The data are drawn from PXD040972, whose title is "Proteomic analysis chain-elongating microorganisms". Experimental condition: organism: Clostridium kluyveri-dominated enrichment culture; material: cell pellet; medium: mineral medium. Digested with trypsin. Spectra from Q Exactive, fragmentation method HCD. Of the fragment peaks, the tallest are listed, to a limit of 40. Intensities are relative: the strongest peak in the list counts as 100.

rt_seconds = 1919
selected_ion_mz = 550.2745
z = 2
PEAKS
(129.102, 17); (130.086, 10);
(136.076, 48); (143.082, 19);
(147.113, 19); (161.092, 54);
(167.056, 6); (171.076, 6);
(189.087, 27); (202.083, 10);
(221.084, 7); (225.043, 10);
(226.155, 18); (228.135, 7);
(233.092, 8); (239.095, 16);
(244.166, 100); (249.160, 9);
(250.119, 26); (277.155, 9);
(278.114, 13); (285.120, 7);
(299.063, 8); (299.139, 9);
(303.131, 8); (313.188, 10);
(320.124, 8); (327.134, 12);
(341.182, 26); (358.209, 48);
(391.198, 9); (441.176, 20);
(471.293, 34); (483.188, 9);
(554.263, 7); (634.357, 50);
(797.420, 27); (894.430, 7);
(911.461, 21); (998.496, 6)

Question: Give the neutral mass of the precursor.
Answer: First m/z − 1.00728, then × 2: 1098.534 Da.

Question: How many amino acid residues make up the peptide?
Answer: A total of 9 residues.

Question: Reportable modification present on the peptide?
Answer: No, nothing to report.

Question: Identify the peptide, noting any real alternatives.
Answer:
  TSNYYINPK [0.99]

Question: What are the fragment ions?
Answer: 244.17 -> y2, 161.09 -> a2, 634.36 -> y5, 136.08 -> immonium Y, 358.21 -> y3, 471.29 -> y4, 189.09 -> b2, 797.42 -> y6, 341.18 -> y3-NH3, 250.12 -> int. NY-CO, 911.46 -> y7, 441.18 -> int. NYY, 147.11 -> y1, 226.16 -> y2-H2O, 129.10 -> y1-H2O, 278.11 -> int. NY, 327.13 -> int. YY, 202.08 -> int. SN, 130.09 -> y1-NH3, 299.14 -> int. YY-CO, 391.20 -> int. YIN, 249.16 -> int. YI-CO, 277.16 -> int. YI, 303.13 -> b3, 894.43 -> y7-NH3, 554.26 -> int. NYYI, 228.14 -> int. IN, 285.12 -> b3-H2O, 171.08 -> b2-H2O, 998.50 -> y8

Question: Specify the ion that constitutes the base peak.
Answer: It is y2 at m/z 244.166: the last 2 residues (PK), charge 1+.